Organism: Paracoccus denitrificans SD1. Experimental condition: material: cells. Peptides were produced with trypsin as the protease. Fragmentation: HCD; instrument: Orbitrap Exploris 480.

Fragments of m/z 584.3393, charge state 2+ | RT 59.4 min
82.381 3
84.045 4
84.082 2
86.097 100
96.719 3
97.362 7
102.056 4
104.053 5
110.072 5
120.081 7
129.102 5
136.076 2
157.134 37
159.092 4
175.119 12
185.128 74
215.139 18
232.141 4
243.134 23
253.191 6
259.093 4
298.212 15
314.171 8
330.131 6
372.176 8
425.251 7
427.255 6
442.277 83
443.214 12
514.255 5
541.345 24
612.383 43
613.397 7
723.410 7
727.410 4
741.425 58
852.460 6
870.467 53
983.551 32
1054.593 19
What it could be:
  IALEEAVPLGR | 0.99
Mods: none; Molecular formula: C52H90N14O16; Theoretical neutral mass: 1166.6659 Da; Precursor error: -1.6 ppm; Cleavages seen: 9 of 10; Protein's organism: Paracoccus denitrificans; Observed mass: 1166.664 Da; Order not fixed by the main ion series: P8-L9
Peak identities: immonium E-H2O at 84.045, immonium L/I at 86.097, immonium E at 102.056, a2 at 157.134, y1 at 175.119, b2 at 185.128, int LE-CO at 215.139, y2 at 232.141, int LE at 243.134, int EE at 259.093, b3 at 298.212, int ALE at 314.171, int EEA at 330.131, int LEE at 372.176, y4-NH3 at 425.251, b4 at 427.255, y4 at 442.277, int ALEE at 443.214, y5 at 541.345, y6 at 612.383, y7-H2O at 723.410, y7 at 741.425, y8-H2O at 852.460, y8 at 870.467, y9 at 983.551, y10 at 1054.593